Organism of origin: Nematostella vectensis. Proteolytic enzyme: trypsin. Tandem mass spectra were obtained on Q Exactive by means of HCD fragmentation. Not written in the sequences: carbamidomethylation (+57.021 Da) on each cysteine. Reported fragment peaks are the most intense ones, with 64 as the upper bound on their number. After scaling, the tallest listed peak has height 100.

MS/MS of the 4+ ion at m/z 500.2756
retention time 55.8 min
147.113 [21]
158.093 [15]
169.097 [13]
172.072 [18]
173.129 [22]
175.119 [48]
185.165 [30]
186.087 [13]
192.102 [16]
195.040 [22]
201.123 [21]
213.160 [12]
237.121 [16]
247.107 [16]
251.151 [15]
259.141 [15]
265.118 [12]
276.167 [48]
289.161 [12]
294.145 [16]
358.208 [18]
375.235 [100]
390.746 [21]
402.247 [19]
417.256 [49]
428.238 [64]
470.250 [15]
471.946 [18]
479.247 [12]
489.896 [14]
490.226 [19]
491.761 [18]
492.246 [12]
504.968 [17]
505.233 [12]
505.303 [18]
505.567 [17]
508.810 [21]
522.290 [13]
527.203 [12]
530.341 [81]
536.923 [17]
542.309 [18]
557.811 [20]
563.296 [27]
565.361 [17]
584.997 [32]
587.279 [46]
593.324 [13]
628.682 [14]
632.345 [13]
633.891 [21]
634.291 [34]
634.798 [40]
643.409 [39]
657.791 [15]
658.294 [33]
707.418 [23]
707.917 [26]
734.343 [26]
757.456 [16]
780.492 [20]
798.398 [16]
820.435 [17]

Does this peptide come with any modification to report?
No modifications to list.

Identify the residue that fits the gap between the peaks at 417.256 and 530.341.
Taking the difference yields 113.085, in agreement with leucine or isoleucine (L/I), residue mass 113.084.

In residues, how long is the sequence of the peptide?
Residues: 18.

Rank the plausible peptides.
1) NGGQEVFHLHVHILGGRK, 0.99

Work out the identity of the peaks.
| m/z | ion |
|---|---|
| 147.11 | y1 |
| 172.07 | b2 |
| 390.75 | y7++ |
| 417.26 | y4 |
| 471.95 | y12+++ |
| 504.97 | y13+++ |
| 505.30 | y13+++ M+1 |
| 508.81 | y9++ |
| 530.34 | y5 |
| 628.68 | y17+++ |
| 707.42 | y12++ |
| 707.92 | y12++ M+1 |
| 780.49 | y7 |

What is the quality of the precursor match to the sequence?
The calculated m/z equals 500.2750; accordingly, the error equals +1.3 ppm.

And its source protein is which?
HIT domain-containing protein (NEMVEDRAFT_v1g231092, A7SX81), residues 93 to 110.

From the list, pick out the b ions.
b2.